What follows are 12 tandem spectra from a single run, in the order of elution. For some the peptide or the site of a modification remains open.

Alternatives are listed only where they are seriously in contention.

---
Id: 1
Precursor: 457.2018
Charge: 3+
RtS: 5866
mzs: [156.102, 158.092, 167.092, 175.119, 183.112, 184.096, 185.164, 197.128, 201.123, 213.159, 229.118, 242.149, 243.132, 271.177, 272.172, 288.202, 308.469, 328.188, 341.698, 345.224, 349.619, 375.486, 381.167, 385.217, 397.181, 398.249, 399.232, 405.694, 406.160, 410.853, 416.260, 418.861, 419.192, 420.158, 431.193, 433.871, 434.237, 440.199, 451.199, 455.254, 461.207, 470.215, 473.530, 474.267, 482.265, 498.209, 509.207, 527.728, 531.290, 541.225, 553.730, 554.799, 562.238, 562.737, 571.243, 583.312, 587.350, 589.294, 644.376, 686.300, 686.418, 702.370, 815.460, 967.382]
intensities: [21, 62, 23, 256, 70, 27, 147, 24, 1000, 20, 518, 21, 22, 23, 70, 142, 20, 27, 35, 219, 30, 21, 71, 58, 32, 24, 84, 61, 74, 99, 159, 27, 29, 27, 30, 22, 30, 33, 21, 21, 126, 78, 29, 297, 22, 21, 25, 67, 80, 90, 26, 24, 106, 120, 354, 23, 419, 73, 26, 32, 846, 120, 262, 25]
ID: DLSDEQIDQLR, carrying a calcium ion in place of two protons (+37.947 Da) at an undetermined site
Estimated probability: 0.90
Source protein: Small ribosomal subunit protein uS13 (rpsM, Q9HWF7) | Taxon: Pseudomonas aeruginosa
Fragment annotation: y1-NH3 = 158.092, y1 = 175.119, a2 = 201.123, b2 = 229.118, internal-QI = 242.149, y2-NH3 = 271.177, y2 = 288.202, y9+++ = 381.167, y3-H2O = 398.249, y3-NH3 = 399.232, y3 = 416.260, y10+++ = 418.861, y10+++ isotope = 419.192, precursor-H2O+++ = 451.199, y7-H2O++ = 461.207, y7++ = 470.215, y8++ = 527.728, y4 = 531.290, y9-H2O++ = 562.238, y9-NH3++ = 562.737, y9++ = 571.243, y5 = 644.376

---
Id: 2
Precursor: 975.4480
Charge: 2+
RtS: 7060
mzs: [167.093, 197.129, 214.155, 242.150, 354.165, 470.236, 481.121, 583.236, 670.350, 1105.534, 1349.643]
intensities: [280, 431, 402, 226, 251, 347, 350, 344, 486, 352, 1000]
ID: QLEDDPFSNYASLH(+57.02)EK
Estimated probability: 0.35
Fragment annotation: a2 = 214.155, b2 = 242.150, b3-NH3 = 354.165, y3 = 470.236, b5-H2O = 583.236, y5 = 670.350, y9 = 1105.534, y11 = 1349.643

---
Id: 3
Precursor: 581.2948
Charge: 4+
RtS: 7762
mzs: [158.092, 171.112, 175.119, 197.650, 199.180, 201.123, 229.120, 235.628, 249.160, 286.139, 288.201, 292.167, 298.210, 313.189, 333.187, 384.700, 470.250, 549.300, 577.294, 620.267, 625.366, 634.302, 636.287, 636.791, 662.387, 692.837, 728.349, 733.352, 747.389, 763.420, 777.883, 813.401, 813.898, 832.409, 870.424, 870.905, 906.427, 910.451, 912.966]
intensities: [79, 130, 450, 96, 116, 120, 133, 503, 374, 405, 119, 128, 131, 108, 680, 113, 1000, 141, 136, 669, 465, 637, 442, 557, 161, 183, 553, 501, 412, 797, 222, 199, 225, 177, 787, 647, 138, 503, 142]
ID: GVELVQLAHGNDLAVANIHASR plus a calcium ion in place of two protons (+37.947 Da), site not determined
Estimated probability: 0.40
Fragment annotation: y1-NH3 = 158.092, internal-AV = 171.112, y1 = 175.119, internal-VE-CO = 201.123, internal-VE = 229.120, y4++ = 235.628, b3 = 286.139, y5++ = 292.167, internal-QLA = 313.189, y3 = 333.187, y4 = 470.250, b12++ = 636.287, b12++ isotope = 636.791, b13++ = 692.837, b14++ = 728.349, b15++ = 777.883, b16++ = 813.401, b16++ isotope = 813.898, b17++ = 870.424

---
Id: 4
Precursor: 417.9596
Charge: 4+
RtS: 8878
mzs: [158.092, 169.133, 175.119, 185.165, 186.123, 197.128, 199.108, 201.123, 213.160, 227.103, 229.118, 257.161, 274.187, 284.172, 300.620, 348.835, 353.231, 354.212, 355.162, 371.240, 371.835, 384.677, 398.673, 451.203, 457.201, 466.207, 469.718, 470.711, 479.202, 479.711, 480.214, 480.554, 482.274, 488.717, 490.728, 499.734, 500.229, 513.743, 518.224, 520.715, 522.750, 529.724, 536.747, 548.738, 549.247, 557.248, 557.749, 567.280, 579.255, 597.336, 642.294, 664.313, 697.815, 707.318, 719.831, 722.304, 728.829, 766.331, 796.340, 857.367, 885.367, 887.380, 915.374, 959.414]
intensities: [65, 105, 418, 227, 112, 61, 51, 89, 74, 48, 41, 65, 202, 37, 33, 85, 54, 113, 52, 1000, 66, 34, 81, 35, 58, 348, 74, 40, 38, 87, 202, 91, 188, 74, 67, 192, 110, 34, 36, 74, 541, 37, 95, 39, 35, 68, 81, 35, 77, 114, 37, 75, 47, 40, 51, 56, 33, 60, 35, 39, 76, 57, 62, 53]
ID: LVETLDSYIPEPVR with a calcium ion in place of two protons (+37.947 Da); the site is not settled
Estimated probability: 0.90
Source protein: Elongation factor Tu (tufA, P09591) | Taxon: Pseudomonas aeruginosa
Fragment annotation: y1-NH3 = 158.092, internal-PV-CO = 169.133, y1 = 175.119, a2 = 185.165, y3++ = 186.123, internal-PV = 197.128, internal-PE-CO = 199.108, internal-VE-CO = 201.123, b2 = 213.160, internal-PE = 227.103, internal-VE = 229.118, y2-NH3 = 257.161, y2 = 274.187, y3-H2O = 353.231, y3-NH3 = 354.212, y3 = 371.240, y4-H2O = 482.274, y9-NH3++ = 548.738, y9++ = 557.248, y9++ isotope = 557.749, y5 = 597.336, y11++ = 664.313, y12-H2O++ = 719.831, y12++ = 728.829, b7 = 796.340

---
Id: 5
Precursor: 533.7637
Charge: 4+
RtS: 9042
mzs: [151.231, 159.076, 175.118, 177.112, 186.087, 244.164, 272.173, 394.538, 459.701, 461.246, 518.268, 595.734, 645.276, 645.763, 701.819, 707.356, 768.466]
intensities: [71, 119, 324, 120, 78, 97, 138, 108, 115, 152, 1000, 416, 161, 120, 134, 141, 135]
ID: DAGLDVSDIHEVILVGGQTR and a potassium ion in place of a proton (+37.956 Da), position not fixed by the fragments
Estimated probability: 0.40
Fragment annotation: y1 = 175.118, internal-GQ = 186.087, y4 = 461.246, y5 = 518.268, b11++ = 595.734, b12++ = 645.276, b13++ = 701.819

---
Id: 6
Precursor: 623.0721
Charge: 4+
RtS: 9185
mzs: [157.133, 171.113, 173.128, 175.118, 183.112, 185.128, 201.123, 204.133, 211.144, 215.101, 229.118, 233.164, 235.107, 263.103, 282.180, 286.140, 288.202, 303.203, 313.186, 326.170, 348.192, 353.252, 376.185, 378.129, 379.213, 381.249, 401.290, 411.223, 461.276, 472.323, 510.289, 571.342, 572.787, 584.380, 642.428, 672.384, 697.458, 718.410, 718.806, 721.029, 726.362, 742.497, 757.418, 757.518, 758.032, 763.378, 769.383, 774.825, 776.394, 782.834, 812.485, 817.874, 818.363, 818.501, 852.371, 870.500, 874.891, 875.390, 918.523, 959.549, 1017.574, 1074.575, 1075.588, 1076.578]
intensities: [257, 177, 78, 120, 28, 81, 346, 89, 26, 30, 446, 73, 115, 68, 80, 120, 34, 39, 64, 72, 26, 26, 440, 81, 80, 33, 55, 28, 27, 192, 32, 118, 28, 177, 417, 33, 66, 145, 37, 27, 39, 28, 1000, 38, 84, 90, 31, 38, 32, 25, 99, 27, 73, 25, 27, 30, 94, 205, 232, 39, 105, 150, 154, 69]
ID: ALQAIEGLKGDNEEQNVGIALLR with a calcium ion in place of two protons (+37.947 Da); the site is not settled
Estimated probability: 0.40
Fragment annotation: a2 = 157.133, y1 = 175.118, b2 = 185.128, y2 = 288.202, b3 = 313.186, y3 = 401.290, y4 = 472.323, y6 = 642.428, y20+++ = 726.362, b15++ = 817.874, b16++ = 874.891

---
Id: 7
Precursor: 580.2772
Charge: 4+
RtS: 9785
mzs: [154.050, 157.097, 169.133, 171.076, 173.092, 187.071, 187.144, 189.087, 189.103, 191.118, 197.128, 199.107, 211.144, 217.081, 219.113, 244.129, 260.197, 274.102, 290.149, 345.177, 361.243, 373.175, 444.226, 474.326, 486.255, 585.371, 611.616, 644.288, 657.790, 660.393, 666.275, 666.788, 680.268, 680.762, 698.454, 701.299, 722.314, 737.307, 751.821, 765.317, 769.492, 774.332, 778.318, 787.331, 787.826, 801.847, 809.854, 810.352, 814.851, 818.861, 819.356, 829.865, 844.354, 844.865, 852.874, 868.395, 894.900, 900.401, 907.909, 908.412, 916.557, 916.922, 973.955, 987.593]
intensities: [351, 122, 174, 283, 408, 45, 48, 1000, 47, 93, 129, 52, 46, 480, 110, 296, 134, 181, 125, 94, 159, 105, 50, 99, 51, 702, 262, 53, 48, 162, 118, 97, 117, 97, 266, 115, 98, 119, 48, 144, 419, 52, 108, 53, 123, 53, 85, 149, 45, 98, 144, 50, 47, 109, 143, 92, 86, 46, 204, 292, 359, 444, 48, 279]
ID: SEGVIPVEQFYNEQGELTIK plus a calcium ion in place of two protons (+37.947 Da), site not determined
Estimated probability: 0.90
Source protein: Small ribosomal subunit protein bS1 (rpsA, Q9HZ71) | Taxon: Pseudomonas aeruginosa
Fragment annotation: internal-GV = 157.097, internal-PV-CO = 169.133, internal-EG = 187.071, a2 = 189.087, internal-PV = 197.128, internal-IP = 211.144, b2 = 217.081, y2 = 260.197, b3 = 274.102, a4 = 345.177, y3 = 361.243, b4 = 373.175, y4 = 474.326, b5 = 486.255, y6 = 660.393, y13-H2O++ = 809.854, y13-NH3++ = 810.352, y13++ = 818.861, y13++ isotope = 819.356, y14++ = 868.395, y15-H2O++ = 907.909, y15-NH3++ = 908.412, y15++ = 916.922

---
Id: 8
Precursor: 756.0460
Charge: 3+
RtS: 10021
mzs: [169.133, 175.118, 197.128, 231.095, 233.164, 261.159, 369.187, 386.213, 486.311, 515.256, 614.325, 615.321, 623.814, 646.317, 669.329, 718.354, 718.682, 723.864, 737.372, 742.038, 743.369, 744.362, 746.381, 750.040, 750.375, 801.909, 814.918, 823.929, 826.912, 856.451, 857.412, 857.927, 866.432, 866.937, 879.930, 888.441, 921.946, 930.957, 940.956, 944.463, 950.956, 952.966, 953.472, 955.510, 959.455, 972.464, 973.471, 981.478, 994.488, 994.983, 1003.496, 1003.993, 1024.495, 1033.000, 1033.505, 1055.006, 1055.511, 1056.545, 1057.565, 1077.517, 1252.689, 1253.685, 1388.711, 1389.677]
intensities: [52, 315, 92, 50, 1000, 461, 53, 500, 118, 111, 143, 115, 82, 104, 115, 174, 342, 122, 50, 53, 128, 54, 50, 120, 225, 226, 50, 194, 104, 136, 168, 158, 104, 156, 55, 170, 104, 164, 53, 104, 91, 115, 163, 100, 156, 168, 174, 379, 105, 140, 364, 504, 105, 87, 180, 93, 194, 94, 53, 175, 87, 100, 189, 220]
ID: IFTEEGVSIPVTVIEVEPNR + a calcium ion in place of two protons (+37.947 Da) (site open)
Estimated probability: 0.90
Source protein: Large ribosomal subunit protein uL3 (rplC, Q9HWD5) | Taxon: Pseudomonas aeruginosa
Fragment annotation: internal-PV-CO = 169.133, y1 = 175.118, internal-PV = 197.128, internal-TE = 231.095, a2 = 233.164, b2 = 261.159, y3-NH3 = 369.187, y3 = 386.213, y4 = 515.256, y5 = 614.325, y18+++ = 669.329, y19+++ = 718.354, y19+++ isotope = 718.682, y6 = 743.369, precursor-H2O+++ = 750.040, precursor-NH3+++ = 750.375, y7 = 856.451, y16-NH3++ = 879.930, y16++ = 888.441, y17++ = 952.966, y17++ isotope = 953.472, y8 = 955.510, y18-H2O++ = 994.488, y18-NH3++ = 994.983, y18++ = 1003.496, y18++ isotope = 1003.993, y11 = 1252.689, y11 isotope = 1253.685

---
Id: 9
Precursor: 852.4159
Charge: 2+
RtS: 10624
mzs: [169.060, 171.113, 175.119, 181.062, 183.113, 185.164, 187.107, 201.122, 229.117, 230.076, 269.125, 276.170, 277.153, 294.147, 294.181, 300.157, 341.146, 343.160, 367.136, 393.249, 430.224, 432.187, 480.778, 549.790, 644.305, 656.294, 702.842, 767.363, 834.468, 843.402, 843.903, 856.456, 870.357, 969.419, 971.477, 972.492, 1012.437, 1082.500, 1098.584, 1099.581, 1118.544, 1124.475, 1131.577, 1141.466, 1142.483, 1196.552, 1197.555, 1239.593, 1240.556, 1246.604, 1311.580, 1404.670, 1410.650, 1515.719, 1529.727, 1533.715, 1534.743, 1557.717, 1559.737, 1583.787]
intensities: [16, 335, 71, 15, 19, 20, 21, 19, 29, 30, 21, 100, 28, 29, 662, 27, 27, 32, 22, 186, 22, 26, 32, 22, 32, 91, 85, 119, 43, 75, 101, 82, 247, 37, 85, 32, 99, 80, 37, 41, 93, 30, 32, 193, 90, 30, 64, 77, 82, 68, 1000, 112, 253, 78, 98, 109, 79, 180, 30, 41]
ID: AVEGTQFDVLNDVFK, carrying a sodium ion in place of a proton (+21.982 Da) at an undetermined site
Estimated probability: 0.90
Source protein: Large ribosomal subunit protein uL10 (rplJ, Q9HWC7) | Taxon: Pseudomonas aeruginosa
Fragment annotation: b2 = 171.113, internal-VE-CO = 201.122, internal-VE = 229.117, internal-ND = 230.076, y2-H2O = 276.170, y2-NH3 = 277.153, y2 = 294.181, b3 = 300.157, internal-LND = 343.160, y3 = 393.249, y12++ = 702.842, y13++ = 767.363, y7 = 834.468, precursor-H2O++ = 843.402, precursor-NH3++ = 843.903, b8 = 870.357, b9 = 969.419, y8 = 971.477, b10 = 1082.500, y9 = 1118.544, b11 = 1196.552, y10 = 1246.604, b12 = 1311.580, y12 = 1404.670, b13 = 1410.650, y13-H2O = 1515.719, a14 = 1529.727, y13 = 1533.715, b14 = 1557.717

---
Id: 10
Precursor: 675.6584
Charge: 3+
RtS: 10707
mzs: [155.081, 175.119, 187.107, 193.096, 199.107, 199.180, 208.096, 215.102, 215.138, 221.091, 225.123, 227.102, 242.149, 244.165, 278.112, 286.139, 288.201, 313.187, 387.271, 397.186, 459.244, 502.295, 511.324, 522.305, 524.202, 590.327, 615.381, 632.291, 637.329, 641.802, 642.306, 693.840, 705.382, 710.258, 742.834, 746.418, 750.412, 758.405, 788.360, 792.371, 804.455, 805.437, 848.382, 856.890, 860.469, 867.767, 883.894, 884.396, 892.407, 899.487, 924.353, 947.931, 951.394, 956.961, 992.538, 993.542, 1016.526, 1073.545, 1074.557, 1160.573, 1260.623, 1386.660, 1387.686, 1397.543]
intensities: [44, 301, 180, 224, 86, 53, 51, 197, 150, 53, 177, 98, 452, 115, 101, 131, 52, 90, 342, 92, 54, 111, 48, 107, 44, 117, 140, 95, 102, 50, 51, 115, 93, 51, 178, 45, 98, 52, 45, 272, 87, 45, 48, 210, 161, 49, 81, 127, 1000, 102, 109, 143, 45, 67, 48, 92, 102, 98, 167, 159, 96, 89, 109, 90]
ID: LQAEVSDADVDNMLDVLR, carrying a sodium ion in place of a proton (+21.982 Da) at an undetermined site
Estimated probability: 0.90
Source protein: Trigger factor (tig, Q9I2U2) | Taxon: Pseudomonas aeruginosa
Fragment annotation: y1 = 175.119, internal-VS = 187.107, internal-DV = 215.102, b2-NH3 = 225.123, b2 = 242.149, internal-ADV = 286.139, y2 = 288.201, b3 = 313.187, y3 = 387.271, y4 = 502.295, y5 = 615.381, y13++ = 742.834, y6 = 746.418, y14++ = 792.371, y15-NH3++ = 848.382, y15++ = 856.890, y7 = 860.469, y16-NH3++ = 883.894, y16-NH3++ isotope = 884.396, y16++ = 892.407, y17-NH3++ = 947.931, b9 = 951.394, y9 = 1074.557, y11 = 1260.623

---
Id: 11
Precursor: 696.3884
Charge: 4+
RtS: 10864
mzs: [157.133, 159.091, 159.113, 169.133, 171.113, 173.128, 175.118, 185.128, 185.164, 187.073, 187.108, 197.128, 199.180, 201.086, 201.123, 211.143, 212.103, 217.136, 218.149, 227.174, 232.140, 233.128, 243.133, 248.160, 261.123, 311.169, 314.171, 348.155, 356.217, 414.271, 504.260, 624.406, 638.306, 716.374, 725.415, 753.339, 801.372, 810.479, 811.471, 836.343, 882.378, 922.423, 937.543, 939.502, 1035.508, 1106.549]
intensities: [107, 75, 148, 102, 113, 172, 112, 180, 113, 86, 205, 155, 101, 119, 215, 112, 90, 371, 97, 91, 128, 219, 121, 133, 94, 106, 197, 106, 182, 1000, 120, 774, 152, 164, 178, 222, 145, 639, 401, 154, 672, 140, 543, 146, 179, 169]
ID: LAELAGVAETSVLPYSTGVIGEPLPVAK with an M+1 precursor
Estimated probability: 0.90
Monoisotopic mass: 2780.5212 Da | Source protein: Arginine biosynthesis bifunctional protein ArgJ (argJ, Q9HW04) | Taxon: Pseudomonas aeruginosa | Residues whose order the peaks leave open: L1-A2, L4-A8, E9-I20, G21-E22, P23-L24, A27-K28
Fragment annotation: a2 = 157.133, y3++ = 159.113, b2 = 185.128, y2-NH3 = 201.123, y2 = 218.149, b3 = 314.171, internal-PYS = 348.155, y4 = 414.271, y6 = 624.406, b8 = 725.415, y8 = 810.479

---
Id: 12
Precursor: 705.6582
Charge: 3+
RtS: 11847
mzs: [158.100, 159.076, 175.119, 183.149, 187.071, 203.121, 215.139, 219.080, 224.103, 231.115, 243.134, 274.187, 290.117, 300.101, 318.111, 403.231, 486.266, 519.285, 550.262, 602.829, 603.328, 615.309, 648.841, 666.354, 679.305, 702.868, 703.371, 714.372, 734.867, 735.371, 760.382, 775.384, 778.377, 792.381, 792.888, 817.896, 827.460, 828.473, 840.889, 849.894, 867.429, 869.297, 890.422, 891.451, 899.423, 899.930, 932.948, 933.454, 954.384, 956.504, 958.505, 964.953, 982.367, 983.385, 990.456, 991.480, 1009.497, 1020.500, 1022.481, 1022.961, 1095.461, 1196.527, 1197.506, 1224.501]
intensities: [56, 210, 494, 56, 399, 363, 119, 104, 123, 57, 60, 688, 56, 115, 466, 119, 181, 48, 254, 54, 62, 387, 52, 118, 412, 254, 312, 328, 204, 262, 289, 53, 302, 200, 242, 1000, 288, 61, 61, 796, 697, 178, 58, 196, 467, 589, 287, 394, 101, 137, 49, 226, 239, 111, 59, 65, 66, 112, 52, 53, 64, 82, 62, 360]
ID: ADMVDDAELLELVEM(+15.99)EVR, carrying a sodium ion in place of a proton (+21.982 Da) at an undetermined site
Estimated probability: 0.90
Source protein: Elongation factor Tu (tufA, P09591) | Taxon: Pseudomonas aeruginosa
Fragment annotation: a2 = 159.076, y1 = 175.119, b2 = 187.071, internal-MV-CO = 203.121, internal-LE-CO = 215.139, internal-MV = 231.115, internal-LE = 243.134, y2 = 274.187, a3 = 290.117, b3-H2O = 300.101, b3 = 318.111, y3 = 403.231, y4-CH4SO = 486.266, y4 = 550.262, y5-CH4SO = 615.309, y5 = 679.305, y12-CH4SO++ = 702.868, y12-CH4SO++ isotope = 703.371, y6-CH4SO = 714.372, y12++ = 734.867, y12++ isotope = 735.371, y13-CH4SO++ = 760.382, y6 = 778.377, y13++ = 792.381, y13++ isotope = 792.888, y14-CH4SO++ = 817.896, y7-CH4SO = 827.460, y14-H2O++ = 840.889, y14++ = 849.894, y15-CH4SO++ = 867.429, b8 = 869.297, y15-H2O++ = 890.422, y7 = 891.451, y15++ = 899.423, y15++ isotope = 899.930, y16-CH4SO++ = 932.948, y16-CH4SO++ isotope = 933.454, a9 = 954.384, y8-CH4SO = 956.504, y16++ = 964.953, b9 = 982.367, y8 = 1020.500, b10 = 1095.461, b11 = 1224.501

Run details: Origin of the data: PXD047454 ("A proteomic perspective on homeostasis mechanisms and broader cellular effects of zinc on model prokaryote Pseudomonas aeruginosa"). Taxonomy: Pseudomonas aeruginosa PAO1. Cell pellets lysed in HEPES/SDS, benzonase, DTT/iodoacetamide, magnetic bead (SP3-like) clean-up, trypsin digestion; C18 nanoLC 240-min gradient on Q Exactive, DDA top10 and DIA 24 m/z windows. The sample: material: cells; medium: M9 minimal medium; time: 16 h (mid-log phase). The protein sample was treated with trypsin for digestion. MS instrument: Q Exactive.